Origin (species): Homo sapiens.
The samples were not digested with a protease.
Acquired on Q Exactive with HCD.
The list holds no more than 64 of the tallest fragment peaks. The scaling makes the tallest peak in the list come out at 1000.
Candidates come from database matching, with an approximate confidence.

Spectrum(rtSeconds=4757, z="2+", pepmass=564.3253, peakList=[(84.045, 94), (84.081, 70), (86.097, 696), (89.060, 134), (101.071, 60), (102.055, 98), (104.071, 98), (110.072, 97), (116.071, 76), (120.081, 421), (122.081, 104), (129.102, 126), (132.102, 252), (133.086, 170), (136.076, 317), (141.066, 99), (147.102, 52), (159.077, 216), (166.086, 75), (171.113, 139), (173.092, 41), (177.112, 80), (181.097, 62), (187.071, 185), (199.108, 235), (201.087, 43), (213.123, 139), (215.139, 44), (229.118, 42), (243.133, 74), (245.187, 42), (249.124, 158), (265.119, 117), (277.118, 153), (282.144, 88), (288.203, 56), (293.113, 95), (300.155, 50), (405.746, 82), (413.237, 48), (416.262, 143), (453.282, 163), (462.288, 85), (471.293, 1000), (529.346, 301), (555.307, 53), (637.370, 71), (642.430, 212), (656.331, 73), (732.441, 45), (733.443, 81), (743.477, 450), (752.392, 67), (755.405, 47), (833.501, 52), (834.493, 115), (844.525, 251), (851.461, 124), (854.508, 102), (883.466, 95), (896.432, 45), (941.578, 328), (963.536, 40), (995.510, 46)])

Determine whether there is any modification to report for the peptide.
The answer is no.

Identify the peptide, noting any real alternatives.
GEPTTLLQRL - 0.99

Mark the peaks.
84.045 → immonium E-H2O
86.097 → immonium L/I
101.071 → immonium Q
102.055 → immonium E
132.102 → y1
159.077 → a2
171.113 → internal PT-CO
181.097 → internal PT-H2O
187.071 → b2
199.108 → internal PT
215.139 → internal TL
282.144 → internal PTT-H2O
288.203 → y2
300.155 → internal PTT
413.237 → internal PTTL
416.262 → y3
462.288 → y8-H2O++
471.293 → y8++
529.346 → y4
642.430 → y5
743.477 → y6
844.525 → y7
941.578 → y8

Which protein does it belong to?
DNA-binding protein RFX5 (RFX5, P48382), residues 25 to 34.

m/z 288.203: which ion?
What appears at m/z 288.203 is y2, namely the last 2 residues (RL), charge 1+.

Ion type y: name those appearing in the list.
y1, y2, y3, y4, y5, y6, y7 and y8.

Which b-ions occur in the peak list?
b2.